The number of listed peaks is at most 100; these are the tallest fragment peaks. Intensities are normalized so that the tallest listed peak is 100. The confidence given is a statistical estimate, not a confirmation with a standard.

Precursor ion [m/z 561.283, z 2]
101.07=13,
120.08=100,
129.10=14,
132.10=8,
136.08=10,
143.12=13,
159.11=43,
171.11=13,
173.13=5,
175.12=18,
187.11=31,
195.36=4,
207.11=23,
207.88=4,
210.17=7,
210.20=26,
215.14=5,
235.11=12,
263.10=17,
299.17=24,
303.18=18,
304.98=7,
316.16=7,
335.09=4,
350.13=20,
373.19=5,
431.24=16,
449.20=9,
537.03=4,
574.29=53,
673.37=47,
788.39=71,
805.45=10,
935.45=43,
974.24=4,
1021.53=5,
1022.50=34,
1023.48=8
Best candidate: VSFDVE(+14.02)QGAR
Match confidence: 90%
Calculated monoisotopic mass: 1120.5513 Da
Explained intensity: 76%
Backbone bonds with an ion: 8 of 9
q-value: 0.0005
Protein's organism: Bacillus subtilis
Order taken from the database: G8-A9
Peaks accounted for: 120.08 immonium F, 788.39 y7, 574.29 y5, 673.37 y6, 935.45 y8, 159.11 a2, 1022.50 y9, 187.11 b2, 207.11 int(SF-CO), 350.13 int(SFD), 303.18 y3, 175.12 y1, 263.10 int(FD), 431.24 y4, 101.07 immonium Q, 235.11 int(SF), 449.20 b4, 316.16 b3-H2O

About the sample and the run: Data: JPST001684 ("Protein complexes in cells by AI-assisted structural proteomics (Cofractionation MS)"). The sample analysed here came from Bacillus subtilis subsp. subtilis str. 168. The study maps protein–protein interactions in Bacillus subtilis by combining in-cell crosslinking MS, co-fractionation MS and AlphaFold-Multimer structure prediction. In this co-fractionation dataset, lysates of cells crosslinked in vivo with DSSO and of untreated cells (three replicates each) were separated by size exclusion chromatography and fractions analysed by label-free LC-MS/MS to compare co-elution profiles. Experimental condition: strain: 168. The peptides come from proteins digested with trypsin. What were the spectra measured on? Q Exactive.